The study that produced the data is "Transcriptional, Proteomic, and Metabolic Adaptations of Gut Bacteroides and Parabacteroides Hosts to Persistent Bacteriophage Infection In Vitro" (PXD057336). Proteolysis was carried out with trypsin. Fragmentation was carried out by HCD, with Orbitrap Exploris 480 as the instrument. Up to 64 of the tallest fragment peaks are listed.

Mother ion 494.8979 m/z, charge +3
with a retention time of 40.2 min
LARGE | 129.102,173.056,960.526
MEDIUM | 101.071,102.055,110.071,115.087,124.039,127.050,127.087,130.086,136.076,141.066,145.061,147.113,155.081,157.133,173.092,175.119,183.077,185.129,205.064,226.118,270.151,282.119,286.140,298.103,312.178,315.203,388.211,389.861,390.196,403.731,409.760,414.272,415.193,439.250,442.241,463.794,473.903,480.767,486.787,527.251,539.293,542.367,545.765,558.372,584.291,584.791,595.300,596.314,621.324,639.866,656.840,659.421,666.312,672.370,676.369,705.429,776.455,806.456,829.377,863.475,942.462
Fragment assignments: 147.113 -> y1 +K, 666.312 -> y5, 829.377 -> y6 +Y, 415.193 -> y6²⁺, 942.462 -> y7 +L, 584.291 -> y9²⁺ +PQ, 389.861 -> y9³⁺, 129.102 -> y1-H2O, 130.086 -> y1-NH3, 527.251 -> y8-NH3²⁺, 183.077 -> b2-H2O, 298.103 -> b3-H2O, 102.055 -> a1, 173.092 -> a2, 101.071 -> Q immonium, 136.076 -> Y immonium, 390.196 -> y9³⁺ isotope, 584.791 -> y9²⁺ isotope
Suggested sequence: EADPQLYEDM[Oxidation]KK
Estimated confidence: probable, 90%
Mods: oxidation on M10
Precursor mass error: +0.7 ppm
Matched intensity: 31%
Backbone bonds with an ion: 5 of 11
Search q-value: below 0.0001
Order not fixed by the main ion series: E1-D3, P4-Q5, E8-K11